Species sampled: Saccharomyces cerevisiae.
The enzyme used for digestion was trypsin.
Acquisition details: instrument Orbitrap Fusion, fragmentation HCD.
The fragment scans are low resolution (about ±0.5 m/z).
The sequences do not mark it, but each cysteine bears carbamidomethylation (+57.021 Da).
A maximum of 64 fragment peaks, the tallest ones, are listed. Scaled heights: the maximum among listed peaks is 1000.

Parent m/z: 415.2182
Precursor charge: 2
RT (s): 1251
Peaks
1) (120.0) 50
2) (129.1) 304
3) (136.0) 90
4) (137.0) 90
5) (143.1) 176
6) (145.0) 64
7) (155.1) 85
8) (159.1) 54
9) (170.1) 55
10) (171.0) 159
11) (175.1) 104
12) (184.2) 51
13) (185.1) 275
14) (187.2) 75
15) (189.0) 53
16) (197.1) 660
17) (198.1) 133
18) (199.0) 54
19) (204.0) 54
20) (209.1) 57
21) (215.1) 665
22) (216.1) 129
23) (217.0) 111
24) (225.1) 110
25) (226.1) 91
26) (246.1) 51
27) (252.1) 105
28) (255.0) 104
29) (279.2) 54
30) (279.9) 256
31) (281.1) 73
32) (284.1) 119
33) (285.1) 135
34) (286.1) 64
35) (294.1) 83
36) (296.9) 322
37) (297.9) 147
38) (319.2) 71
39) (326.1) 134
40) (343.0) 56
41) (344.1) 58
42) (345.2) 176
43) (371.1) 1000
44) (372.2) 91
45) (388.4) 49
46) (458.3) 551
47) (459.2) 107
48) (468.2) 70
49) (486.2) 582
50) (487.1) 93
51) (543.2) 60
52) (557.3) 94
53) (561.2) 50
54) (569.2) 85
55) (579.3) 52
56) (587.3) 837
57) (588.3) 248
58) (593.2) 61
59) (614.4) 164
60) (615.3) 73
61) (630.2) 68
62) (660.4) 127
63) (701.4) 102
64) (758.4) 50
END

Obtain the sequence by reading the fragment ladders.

With m/z 415.2182 and charge 2+, the precursor has a neutral mass of 828.422 Da.

y ladder, starting at 19.018 for water plus a proton, read from the C-terminus:
y(n) 185.1: +166.1 = a stretch that the mass alone does not identify
y(n) 284.1: +99.0 = V
y(n) 371.1: +87.0 = S
y(n) 486.2: +115.1 = D
y(n) 587.3: +101.1 = T
Delta (MH+ - last y): 242.1 = a gap (could be E + L/I, or K/Q + N, in either order)

Reading, N- to C-terminus: <242.1>TDSV<166.1> (unresolved stretches are given as masses).

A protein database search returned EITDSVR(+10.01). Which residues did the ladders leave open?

242.1: EI, 242.127 by calculation
166.1: R(+10.01), 166.109 by calculation
Peptide mass: 828.422 Da (calculated).

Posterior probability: 0.99
Matched peaks: 185.1 -> y1, 284.1 -> y2, 371.1 -> y3, 486.2 -> y4, 587.3 -> y5, 294.1 -> y5++, 344.1 -> b3, 468.2 -> y4-H2O, 225.1 -> b2-H2O, 326.1 -> b3-H2O, 215.1 -> a2, 372.2 -> y3 isotope, 487.1 -> y4 isotope, 588.3 -> y5 isotope